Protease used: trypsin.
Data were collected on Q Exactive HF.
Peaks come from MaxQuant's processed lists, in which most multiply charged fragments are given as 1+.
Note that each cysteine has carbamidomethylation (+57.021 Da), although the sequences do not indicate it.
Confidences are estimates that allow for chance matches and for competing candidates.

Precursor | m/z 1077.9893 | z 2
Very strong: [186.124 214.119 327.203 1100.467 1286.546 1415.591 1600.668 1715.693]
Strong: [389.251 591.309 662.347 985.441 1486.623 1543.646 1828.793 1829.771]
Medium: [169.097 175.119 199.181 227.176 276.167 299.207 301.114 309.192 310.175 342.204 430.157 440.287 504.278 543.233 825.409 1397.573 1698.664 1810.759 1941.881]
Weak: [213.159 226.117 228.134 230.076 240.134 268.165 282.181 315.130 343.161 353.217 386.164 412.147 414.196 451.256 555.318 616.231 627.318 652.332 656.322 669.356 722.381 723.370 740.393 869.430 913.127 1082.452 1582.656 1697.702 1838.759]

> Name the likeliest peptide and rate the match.
NVLLDGGAEWDCYASDITR
How sure: 99%

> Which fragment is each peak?
175.119 = y1 | 186.124 = a2 | 199.181 = LL-CO internal | 213.159 = VL internal | 214.119 = b2 | 227.176 = LL internal | 230.076 = DGG internal | 276.167 = y2 | 299.207 = a3 | 301.114 = DGGA internal | 309.192 = b3-H2O | 310.175 = b3-NH3 | 315.130 = GGAE internal | 327.203 = b3 | 342.204 = LLD internal | 343.161 = LDGG internal | 389.251 = y3 | 440.287 = b4 | 504.278 = y4 | 555.318 = b5 | 591.309 = y5 | 652.332 = b7-NH3 | 662.347 = y6 | 669.356 = b7 | 722.381 = b8-H2O | 723.370 = b8-NH3 | 740.393 = b8 | 825.409 = y7 | 869.430 = b9 | 985.441 = y8 | 1082.452 = y9-H2O | 1100.467 = y9 | 1286.546 = y10 | 1397.573 = y11-H2O | 1415.591 = y11 | 1486.623 = y12 | 1543.646 = y13 | 1582.656 = y14-H2O | 1600.668 = y14 | 1698.664 = y15-NH3 | 1715.693 = y15 | 1810.759 = y16-H2O | 1828.793 = y16 | 1941.881 = y17

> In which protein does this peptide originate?
Xaa-Pro aminopeptidase (VDGE_09733, A0A444RK95), residues 252 to 270 (other genes whose proteins hold it: 1).

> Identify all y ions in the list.
y1, y2, y3, y4, y5, y6, y7, y8, y9, y10, y11, y12, y13, y14, y15, y16 and y17.

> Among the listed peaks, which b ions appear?
b2, b3, b4, b5, b7, b8 and b9.

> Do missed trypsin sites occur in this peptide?
There are none.